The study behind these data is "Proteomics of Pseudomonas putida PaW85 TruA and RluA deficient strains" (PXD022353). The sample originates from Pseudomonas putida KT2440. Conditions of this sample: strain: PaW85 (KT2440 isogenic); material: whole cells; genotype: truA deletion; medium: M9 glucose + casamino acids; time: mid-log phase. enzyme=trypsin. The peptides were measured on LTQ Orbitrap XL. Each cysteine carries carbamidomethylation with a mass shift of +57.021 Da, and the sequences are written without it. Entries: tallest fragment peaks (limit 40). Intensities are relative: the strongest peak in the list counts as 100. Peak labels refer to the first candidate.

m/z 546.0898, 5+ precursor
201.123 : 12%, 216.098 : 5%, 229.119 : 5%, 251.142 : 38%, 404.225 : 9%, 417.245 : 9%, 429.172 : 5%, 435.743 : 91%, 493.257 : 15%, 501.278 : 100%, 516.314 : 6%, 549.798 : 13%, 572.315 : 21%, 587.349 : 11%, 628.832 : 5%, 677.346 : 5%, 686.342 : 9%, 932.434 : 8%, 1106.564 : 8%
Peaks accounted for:
435.743: y7 2+
493.257: y8 2+
549.798: y9 2+
628.832: y11 2+
686.342: y12 2+
216.098: b2
677.346: y12-H2O 2+
201.123: internal-LD-CO
229.119: internal-LD
ID: TNLDKLVIDLETN(+0.98)GTLDPEEAIRR
Certainty: 85%
Modifications: deamidation on N13
Elemental formula: C116H196N32O43
Theoretical neutral mass: 2725.4134 Da
Precursor mass error: -0.3 ppm
Bonds covered: 6 of 23